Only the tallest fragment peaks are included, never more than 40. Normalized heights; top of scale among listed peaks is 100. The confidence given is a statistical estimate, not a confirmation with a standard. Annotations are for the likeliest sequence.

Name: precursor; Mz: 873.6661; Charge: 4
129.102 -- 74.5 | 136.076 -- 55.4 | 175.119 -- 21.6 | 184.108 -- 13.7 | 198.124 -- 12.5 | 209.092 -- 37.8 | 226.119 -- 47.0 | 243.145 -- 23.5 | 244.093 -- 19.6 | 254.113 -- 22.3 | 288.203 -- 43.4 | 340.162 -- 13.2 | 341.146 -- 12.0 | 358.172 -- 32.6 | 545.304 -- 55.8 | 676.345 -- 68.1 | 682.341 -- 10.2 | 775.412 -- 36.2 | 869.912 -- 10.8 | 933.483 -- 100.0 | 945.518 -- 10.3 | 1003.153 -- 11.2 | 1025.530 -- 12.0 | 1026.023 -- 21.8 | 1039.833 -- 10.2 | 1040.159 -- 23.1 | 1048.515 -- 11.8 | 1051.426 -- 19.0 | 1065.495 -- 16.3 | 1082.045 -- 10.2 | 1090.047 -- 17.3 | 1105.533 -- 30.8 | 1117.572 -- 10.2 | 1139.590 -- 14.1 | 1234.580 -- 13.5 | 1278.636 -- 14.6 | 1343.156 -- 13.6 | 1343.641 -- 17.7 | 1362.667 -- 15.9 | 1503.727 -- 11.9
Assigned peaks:
- 175.119: y1 +R
- 288.203: y2 +I
- 545.304: y5 +GAE
- 676.345: y6 +M
- 775.412: y7 +V
- 933.483: y9 +GT
- 1048.515: y10 +N(deam)
- 1105.533: y11 +G
- 1234.580: y12 +E
- 1362.667: y13 +K
- 1025.530: y19++
- 1090.047: y20++ +E
- 1139.590: y21++ +V
- 1278.636: y23++ +DY
- 1343.156: y24++ +E
- 1503.727: y27++ +GTY
- 243.145: b2 +NK
- 358.172: b3 +D
- 1051.426: b9
- 1065.495: b18++
- 226.119: b2-NH3
- 340.162: b3-H2O
- 341.146: b3-NH3
- 244.093: internal DQ
- 136.076: immonium Y
- 1026.023: y19++ isotope
Call: NKDQGTYEDYVEGLRVFDKEGN(deam)GTVMGAEIR
Match confidence: 0.99
Chemical formula: C149H231N41O54S
Monoisotopic mass: 3490.6311 Da
Precursor mass error: +1.2 ppm
Matched intensity: 73%
Backbone bonds with an ion: 19 of 30
Source protein: Myosin light polypeptide 6 (MYL6, P60660)
Position in protein: 80-110
Species: Homo sapiens
Neutral mass: 3490.635 Da
Residues the ladder does not order: N1-K2, G5-Y7, G13-D18, G23-T24, G27-E29

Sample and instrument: The sample derives from Homo sapiens. Sample conditions: clinical group: histologically normal; time: fetal; material: ovary; extract: basic reversed-phase peptide fractionation; method: basic reversed-phase fractionation, LTQ Orbitrap Elite; fraction: 12. Enzymatic digestion was performed using trypsin. Peptides were fragmented with HCD.